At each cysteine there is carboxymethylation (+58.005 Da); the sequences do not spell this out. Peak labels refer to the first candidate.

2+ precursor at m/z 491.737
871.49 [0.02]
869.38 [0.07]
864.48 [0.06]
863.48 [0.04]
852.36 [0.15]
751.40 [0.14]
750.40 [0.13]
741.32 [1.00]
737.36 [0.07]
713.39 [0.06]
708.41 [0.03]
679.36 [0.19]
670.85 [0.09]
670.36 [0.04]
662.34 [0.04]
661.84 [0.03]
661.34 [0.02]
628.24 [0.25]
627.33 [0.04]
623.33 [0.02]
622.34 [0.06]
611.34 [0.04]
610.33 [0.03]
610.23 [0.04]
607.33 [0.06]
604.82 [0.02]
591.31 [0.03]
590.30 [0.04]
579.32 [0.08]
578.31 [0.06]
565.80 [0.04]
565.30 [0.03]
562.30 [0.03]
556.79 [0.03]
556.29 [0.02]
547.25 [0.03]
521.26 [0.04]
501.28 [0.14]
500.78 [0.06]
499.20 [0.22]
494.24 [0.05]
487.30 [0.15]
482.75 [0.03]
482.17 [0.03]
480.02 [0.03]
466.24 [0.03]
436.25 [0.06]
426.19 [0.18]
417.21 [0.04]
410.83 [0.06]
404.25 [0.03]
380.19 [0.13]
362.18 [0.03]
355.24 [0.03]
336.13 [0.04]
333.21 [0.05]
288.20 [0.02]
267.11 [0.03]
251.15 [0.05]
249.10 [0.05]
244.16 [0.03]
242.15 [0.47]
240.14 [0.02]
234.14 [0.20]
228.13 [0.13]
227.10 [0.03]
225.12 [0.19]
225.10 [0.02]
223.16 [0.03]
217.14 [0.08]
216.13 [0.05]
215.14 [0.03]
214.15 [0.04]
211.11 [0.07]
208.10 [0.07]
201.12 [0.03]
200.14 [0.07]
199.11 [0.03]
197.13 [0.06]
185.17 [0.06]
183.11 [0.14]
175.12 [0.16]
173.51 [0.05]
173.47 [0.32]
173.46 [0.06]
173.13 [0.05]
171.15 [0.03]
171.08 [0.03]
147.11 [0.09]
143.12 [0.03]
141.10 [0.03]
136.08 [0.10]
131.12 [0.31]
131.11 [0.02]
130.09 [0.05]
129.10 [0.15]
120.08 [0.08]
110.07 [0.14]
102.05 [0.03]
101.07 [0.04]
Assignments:
101.07	imm(Q)
102.05	imm(E)
136.08	imm(Y)
175.12	y1
214.15	a2
225.12	b2-NH3
242.15	b2
336.13	y2
355.24	b3
426.19	y6-H2O(2+)
482.17	y3-NH3
499.20	y3
610.23	y4-H2O
628.24	y4
741.32	y5
852.36	y6-NH3
869.38	y6
Peptide matches:
* LQLEYCR (confidence 0.99)
Mods: only the fixed ones; Calculated monoisotopic mass: 981.4590 Da; Explained intensity: 37%; Backbone bonds with an ion: 6 of 6; Observed mass: 981.459 Da; Order taken from the database: none

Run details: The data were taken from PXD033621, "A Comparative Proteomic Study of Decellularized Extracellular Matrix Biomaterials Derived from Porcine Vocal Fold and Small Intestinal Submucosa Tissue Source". Organism(s): Sus scrofa. Sample details: material: vocal fold; treatment: decellularized. Enzyme used for proteolysis: trypsin. Instrument: Orbitrap Fusion.